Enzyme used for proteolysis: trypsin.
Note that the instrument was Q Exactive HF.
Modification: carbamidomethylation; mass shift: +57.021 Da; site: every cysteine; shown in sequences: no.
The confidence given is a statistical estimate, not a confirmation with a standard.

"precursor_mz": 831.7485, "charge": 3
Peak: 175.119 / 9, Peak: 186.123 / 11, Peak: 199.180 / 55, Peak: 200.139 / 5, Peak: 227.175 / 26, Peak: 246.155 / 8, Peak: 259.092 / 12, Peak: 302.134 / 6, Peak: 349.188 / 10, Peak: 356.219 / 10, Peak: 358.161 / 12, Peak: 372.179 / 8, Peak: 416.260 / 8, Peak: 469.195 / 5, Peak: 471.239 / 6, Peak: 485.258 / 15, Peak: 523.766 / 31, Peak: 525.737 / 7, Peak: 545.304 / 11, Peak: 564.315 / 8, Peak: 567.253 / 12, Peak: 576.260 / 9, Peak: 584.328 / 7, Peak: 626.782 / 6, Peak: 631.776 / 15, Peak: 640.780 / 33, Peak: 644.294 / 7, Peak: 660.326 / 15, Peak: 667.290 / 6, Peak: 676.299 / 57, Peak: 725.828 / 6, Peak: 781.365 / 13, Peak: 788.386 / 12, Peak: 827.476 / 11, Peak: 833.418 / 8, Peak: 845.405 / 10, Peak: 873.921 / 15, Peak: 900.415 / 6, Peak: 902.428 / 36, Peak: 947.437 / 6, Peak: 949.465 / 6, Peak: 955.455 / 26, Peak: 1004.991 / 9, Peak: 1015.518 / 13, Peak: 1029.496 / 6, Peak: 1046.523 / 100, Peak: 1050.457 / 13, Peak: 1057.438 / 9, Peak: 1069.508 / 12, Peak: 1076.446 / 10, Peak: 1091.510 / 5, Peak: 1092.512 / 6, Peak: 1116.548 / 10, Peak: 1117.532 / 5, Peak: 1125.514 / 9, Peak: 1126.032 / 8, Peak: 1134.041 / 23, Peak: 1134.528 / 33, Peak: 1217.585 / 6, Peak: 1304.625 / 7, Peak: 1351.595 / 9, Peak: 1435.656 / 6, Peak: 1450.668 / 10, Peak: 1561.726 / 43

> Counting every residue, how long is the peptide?
22 residues.

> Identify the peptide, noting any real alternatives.
LIEEVYGKPCSTTLNQDEAVAR (99%)

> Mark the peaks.
175.12 y1; 186.12 internal GK; 199.18 a2; 227.18 b2; 246.16 y2; 259.09 internal EE; 349.19 internal YGK; 356.22 b3; 358.16 internal EEV; 416.26 y4; 485.26 b4; 545.30 y5; 584.33 b5; 660.33 y6; 781.37 y14++; 788.39 y7; 845.41 y15++; 873.92 y16++; 902.43 y8; 955.46 y17++; 1004.99 y18++; 1015.52 y9; 1069.51 y19++; 1116.55 y10; 1125.51 y20-NH3++; 1134.04 y20++; 1304.63 y12; 1561.73 y14
Probable second peptide in the scan: SVEM[Oxidation]HHEALTEAVPGDNVGFNVK, 3+, precursor 832.73. Ions: 564.32 y5; 949.47 y9; 1046.52 y10; 1050.46 b9; 1351.60 b12; 1450.67 b13